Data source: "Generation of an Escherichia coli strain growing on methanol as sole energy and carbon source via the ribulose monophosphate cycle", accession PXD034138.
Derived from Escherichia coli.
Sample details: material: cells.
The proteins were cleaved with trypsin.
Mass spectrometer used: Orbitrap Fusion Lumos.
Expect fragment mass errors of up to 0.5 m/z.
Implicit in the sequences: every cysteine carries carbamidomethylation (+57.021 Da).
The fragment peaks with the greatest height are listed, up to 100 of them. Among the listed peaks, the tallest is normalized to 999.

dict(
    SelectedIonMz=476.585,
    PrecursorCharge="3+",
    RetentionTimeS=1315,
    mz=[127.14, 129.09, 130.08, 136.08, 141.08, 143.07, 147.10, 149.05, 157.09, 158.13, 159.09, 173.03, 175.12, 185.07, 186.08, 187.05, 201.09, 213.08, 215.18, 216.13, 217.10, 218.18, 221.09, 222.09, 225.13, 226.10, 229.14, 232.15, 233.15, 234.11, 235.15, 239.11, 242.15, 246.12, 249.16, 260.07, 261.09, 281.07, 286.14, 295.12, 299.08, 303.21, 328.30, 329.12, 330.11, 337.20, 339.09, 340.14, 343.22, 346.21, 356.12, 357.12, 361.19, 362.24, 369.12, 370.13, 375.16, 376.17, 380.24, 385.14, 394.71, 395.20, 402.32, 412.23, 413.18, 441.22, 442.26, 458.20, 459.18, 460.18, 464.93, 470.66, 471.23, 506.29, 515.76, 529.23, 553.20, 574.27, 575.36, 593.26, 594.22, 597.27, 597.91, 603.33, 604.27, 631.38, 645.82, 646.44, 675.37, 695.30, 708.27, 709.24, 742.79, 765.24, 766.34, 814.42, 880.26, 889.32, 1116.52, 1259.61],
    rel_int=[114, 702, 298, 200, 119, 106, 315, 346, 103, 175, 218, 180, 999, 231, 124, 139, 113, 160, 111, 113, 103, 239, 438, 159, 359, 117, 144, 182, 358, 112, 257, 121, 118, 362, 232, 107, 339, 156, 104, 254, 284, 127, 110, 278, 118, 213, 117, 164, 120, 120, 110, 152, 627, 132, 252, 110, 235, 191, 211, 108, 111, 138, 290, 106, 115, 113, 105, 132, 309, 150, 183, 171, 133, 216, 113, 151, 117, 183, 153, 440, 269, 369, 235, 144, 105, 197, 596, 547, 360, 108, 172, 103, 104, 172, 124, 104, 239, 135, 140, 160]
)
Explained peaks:
ion	m/z
imm(Y)	136.08
y1-H2O	157.09
y1-NH3	158.13
y1	175.12
y5^3+	225.13
b2	235.15
y2	303.21
y5^2+	337.20
b3-H2O	380.24
y6^2+	394.71
y3	402.32
y7^2+	459.18
y8^2+	515.76
y9^2+	597.27
y10^2+	645.82
Proposed peptide: HPYLEDRDVKR, probability 0.99
PTMs: none; Molecular formula: C62H98N20O19; From protein: ATP synthase gamma chain (atpG, P0ABA8); Protein's organism: Escherichia coli; Measured neutral mass: 1426.733 Da